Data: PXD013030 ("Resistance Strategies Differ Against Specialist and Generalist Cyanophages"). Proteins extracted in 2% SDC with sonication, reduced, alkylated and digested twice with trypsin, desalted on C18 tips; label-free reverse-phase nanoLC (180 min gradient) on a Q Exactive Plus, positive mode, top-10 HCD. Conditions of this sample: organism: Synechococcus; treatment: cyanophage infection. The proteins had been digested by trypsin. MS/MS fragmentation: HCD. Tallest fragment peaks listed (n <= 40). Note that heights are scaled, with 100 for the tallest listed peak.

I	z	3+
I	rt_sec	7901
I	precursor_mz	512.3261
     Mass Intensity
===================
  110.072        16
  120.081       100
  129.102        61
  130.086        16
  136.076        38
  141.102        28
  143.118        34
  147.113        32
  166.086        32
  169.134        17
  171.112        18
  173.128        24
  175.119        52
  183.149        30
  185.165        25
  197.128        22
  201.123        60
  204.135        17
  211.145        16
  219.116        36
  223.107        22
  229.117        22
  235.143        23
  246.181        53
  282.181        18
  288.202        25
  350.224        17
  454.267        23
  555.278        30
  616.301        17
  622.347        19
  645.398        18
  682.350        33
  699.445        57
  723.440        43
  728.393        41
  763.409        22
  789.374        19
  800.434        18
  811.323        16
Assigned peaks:
- 147.113: y1 +K
- 246.181: y2 +V
- 699.445: y6
- 350.224: y6²⁺
- 723.440: b6
- 645.398: b11²⁺
- 129.102: y1-H2O
- 130.086: y1-NH3
- 211.145: b4-NH3²⁺
- 454.267: internal PLKD
Proposed sequence: KPVLVE[+57.0215]IPLKDVK
Posterior probability: 0.15
Lower-ranked matches: K[+57.0215]PVLVEIPLKDVK, 0.05; [+57.0215]-KPVLVEIPLKDVK, 0.05
The doubt is over which residue is modified.
Neutral mass: 1533.956 Da